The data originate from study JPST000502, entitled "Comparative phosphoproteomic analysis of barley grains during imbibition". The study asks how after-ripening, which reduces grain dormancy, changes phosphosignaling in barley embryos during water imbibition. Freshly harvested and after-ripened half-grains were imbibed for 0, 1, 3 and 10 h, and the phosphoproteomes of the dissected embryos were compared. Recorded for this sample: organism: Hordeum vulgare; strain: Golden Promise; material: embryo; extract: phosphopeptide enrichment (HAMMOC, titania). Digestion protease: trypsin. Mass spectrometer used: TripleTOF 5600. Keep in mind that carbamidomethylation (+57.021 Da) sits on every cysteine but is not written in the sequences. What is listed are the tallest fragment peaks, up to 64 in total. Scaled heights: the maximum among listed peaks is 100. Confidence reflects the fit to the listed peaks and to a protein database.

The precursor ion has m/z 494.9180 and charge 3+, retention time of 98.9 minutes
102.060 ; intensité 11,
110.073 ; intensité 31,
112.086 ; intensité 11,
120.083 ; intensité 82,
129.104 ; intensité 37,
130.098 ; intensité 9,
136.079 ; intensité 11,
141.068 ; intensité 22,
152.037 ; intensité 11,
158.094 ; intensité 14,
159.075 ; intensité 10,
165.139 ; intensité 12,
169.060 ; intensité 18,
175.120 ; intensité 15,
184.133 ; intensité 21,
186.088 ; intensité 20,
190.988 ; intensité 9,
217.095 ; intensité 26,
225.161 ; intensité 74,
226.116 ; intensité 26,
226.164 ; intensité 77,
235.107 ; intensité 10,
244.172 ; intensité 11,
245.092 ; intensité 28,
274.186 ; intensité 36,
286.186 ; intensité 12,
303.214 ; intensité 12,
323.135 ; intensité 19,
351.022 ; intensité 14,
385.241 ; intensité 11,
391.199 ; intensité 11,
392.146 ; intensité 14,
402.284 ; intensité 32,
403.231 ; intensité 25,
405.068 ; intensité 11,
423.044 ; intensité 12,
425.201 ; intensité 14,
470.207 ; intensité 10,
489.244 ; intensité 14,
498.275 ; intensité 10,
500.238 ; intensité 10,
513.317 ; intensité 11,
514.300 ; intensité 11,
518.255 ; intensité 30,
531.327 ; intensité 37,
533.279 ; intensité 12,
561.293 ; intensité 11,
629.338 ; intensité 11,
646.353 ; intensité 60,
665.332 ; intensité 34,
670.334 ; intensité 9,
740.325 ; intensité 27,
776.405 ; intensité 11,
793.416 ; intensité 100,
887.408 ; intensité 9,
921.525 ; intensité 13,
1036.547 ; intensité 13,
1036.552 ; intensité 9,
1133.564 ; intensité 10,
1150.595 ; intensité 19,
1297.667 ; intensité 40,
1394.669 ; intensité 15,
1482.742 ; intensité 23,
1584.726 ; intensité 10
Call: ANFNDKFDEVRK
Confidence: 99%
Modified residues: none
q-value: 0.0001
Measured neutral mass: 1481.732 Da
Order not shown by the fragments: A1-N2, R11-K12
Assigned peaks: 793.416 is y_6 | 120.083 is F immonium | 646.353 is y_5 | 1297.667 is y_10 | 531.327 is y_4 | 129.104 is y_1-H2O | 402.284 is y_3 | 1482.742 is parent | 186.088 is b_2 | 1150.595 is y_9 | 169.060 is b_2-NH3 | 1394.669 is y_11-NH3 | 489.244 is parent-NH3 3+ | 158.094 is a_2 | 392.146 is int FDE | 1036.547 is y_8 | 921.525 is y_7 | 303.214 is y_2 | 286.186 is y_2-NH3 | 513.317 is y_4-H2O | 514.300 is y_4-NH3 | 391.199 is int DKF | 112.086 is R-NH3 immonium | 776.405 is y_6-NH3 | 1133.564 is y_9-NH3